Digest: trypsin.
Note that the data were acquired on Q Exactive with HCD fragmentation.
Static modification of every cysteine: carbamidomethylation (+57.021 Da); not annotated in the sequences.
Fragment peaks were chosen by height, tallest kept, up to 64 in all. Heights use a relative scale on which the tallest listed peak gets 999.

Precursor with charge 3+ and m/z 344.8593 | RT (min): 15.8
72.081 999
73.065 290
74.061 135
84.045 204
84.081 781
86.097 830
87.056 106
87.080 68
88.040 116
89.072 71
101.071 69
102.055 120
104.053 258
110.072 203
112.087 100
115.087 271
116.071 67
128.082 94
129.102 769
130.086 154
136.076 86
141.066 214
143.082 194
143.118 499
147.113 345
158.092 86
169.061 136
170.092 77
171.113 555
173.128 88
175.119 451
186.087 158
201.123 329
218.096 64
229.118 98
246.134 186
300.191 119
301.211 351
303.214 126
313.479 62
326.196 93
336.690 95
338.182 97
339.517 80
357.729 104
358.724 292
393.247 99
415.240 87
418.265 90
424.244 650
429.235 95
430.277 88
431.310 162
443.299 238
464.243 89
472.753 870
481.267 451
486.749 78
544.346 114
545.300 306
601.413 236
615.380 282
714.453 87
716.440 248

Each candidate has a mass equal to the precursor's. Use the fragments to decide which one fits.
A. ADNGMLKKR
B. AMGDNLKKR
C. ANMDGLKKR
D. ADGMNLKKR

Chosen: C (ANMDGLKKR). b and y ions matched to peaks: 4 for A, 4 for B, 10 for C and 4 for D.

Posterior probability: 0.99
Identified fragments:
ion	m/z
y1	175.119
y2	303.214
y3	431.310
y5	601.413
y5(2+)	301.211
y6	716.440
y6(2+)	358.724
y7(2+)	424.244
y8(2+)	481.267
b2	186.087
y7-H2O(2+)	415.240
y8-NH3(2+)	472.753
b2-NH3	169.061
a2	158.092
imm(K-NH3)	84.081
imm(L/I)	86.097
imm(N)	87.056
imm(D)	88.040
imm(M)	104.053
imm(R-NH3)	112.087